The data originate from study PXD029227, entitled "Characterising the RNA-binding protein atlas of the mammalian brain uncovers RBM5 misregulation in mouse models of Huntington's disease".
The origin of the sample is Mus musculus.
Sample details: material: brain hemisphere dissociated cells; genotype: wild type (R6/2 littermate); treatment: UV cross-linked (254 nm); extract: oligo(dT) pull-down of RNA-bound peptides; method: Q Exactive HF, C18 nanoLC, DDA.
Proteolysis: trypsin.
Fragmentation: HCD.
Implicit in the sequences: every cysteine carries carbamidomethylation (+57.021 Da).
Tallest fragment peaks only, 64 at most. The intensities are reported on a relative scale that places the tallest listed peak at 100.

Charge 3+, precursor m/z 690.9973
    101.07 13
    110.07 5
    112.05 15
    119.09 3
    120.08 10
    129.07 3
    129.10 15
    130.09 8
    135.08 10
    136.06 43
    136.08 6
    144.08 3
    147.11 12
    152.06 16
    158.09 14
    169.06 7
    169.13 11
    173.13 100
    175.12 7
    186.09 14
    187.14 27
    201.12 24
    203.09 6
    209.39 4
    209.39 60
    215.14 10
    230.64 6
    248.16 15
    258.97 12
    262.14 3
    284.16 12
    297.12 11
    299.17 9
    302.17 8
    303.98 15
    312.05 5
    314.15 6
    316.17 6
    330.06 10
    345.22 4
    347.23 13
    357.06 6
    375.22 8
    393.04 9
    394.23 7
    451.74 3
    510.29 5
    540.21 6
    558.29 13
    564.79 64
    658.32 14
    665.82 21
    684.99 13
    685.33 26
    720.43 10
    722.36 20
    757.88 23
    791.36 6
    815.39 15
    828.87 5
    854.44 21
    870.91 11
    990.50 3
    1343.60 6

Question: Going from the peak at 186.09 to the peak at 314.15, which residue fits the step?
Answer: The separation is 128.06, consistent with glutamine (Q) at residue mass 128.06.

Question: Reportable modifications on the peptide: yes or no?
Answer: No modification to report.

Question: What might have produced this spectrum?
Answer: QGQQDALSDPEDVLDRER - confident, 99%

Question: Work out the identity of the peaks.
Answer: 101.07 a1; 158.09 a2; 169.06 b2-NH3; 175.12 y1; 186.09 b2; 230.64 y3(2+); 297.12 b3-NH3; 314.15 b3; 394.23 y6(2+); 451.74 y7(2+); 540.21 b5-NH3; 564.79 y9(2+); 665.82 y11(2+); 684.99 parent-H2O(3+); 685.33 parent-NH3(3+); 722.36 y12(2+); 757.88 y13(2+); 815.39 y14(2+); 870.91 y15-NH3(2+)

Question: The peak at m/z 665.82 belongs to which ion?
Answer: Peak m/z 665.82 -> y11(2+): the last 11 residues (SDPEDVLDRER), charge 2+.

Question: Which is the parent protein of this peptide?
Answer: Zinc finger RNA binding protein 2 (Zfr2, E9Q5M4), residues 680 to 697 (other genes whose proteins hold it: 1).

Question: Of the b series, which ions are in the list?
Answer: b2 and b3.